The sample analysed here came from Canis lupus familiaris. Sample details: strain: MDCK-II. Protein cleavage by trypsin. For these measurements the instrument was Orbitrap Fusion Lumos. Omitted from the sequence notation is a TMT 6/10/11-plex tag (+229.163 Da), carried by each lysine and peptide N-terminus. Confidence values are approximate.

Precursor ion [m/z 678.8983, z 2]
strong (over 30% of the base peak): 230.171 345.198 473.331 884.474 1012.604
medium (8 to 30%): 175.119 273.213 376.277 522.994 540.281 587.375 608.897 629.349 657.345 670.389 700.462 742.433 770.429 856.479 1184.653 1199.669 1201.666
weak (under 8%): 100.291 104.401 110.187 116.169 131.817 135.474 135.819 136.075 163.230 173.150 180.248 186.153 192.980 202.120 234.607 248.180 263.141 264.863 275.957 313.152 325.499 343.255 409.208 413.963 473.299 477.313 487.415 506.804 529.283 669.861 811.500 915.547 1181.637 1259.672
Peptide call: DPSQLNPK
ID confidence: 99%
Precursor error: +0.4 ppm | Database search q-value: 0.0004 | From protein: THUMP domain-containing protein 1 (THUMPD1, A0A8C0LVE7) | Location: 273-280 | Protein's organism: Canis lupus | Neutral mass: 1355.782 Da | Order taken from the database: none
Annotation: 230.171: whole tag, 313.152: int(PSQ), 345.198: b1, 376.277: y1, 473.331: y2, 506.804: y7(2+), 529.283: b3, 540.281: int(PSQLN), 587.375: y3, 629.349: a4, 657.345: b4, 670.389: precursor-17(2+), 700.462: y4, 742.433: a5, 770.429: b5, 811.500: y5-17, 856.479: a6, 884.474: b6, 915.547: y6, 1012.604: y7